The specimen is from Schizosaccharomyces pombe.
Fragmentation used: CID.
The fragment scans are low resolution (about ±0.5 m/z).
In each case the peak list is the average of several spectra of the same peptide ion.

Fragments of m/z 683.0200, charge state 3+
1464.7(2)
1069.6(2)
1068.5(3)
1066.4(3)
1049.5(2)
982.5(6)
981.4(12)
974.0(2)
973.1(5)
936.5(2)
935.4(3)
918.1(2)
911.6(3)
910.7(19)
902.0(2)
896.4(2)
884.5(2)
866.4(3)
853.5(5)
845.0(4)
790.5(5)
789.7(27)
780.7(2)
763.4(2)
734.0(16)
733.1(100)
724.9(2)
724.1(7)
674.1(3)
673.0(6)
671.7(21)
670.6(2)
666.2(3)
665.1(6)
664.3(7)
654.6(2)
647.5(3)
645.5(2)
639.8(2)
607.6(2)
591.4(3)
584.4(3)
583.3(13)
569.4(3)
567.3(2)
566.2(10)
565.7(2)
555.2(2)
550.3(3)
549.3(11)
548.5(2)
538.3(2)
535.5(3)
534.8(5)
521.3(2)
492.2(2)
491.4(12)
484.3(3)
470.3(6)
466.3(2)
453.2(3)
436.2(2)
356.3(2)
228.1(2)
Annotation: 569.4 [y5], 981.4 [y9], 491.4 [y9^2], 1068.5 [y10 +S], 534.8 [y10^2], 591.4 [y11^2 +L], 733.1 [y14^2 +PGE], 853.5 [y16^2 +QI], 910.7 [y17^2 +N], 607.6 [y17^3], 645.5 [y18^3 +N], 583.3 [b5], 1066.4 [b10], 566.2 [b5-NH3], 789.7 [y15^2 or b15^2], 567.3 [b5-NH3 isotope], 584.4 [b5 isotope], 982.5 [y9 isotope], 1069.6 [y10 isotope]
Rank 1: LNNQIPGELSPSIDVHEGK [firm]
Protein's organism: Schizosaccharomyces pombe